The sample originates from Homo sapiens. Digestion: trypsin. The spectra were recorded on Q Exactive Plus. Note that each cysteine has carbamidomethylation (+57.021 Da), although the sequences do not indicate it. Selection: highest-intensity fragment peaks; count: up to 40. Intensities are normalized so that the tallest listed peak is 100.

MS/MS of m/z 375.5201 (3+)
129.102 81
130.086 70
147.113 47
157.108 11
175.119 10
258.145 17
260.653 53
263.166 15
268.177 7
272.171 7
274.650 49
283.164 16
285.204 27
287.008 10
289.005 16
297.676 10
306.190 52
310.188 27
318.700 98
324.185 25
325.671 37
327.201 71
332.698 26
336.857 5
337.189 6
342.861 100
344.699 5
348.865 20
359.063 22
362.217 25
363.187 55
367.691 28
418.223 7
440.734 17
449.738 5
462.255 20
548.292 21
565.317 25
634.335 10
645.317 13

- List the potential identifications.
  RKPS[Phospho]NVSEK
Confidence: 0.99

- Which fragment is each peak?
  147.113 y1
363.187 y3
462.255 y4
285.204 b2
129.102 y1-H2O
130.086 y1-NH3
258.145 y2-H2O
645.317 y6-H3PO4
268.177 b2-NH3
565.317 b5-H3PO4
283.164 b5-H3PO4²⁺
332.698 b6-H3PO4²⁺
440.734 b8-H3PO4²⁺
342.861 precursor-H3PO4³⁺

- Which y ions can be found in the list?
  y1, y3 and y4.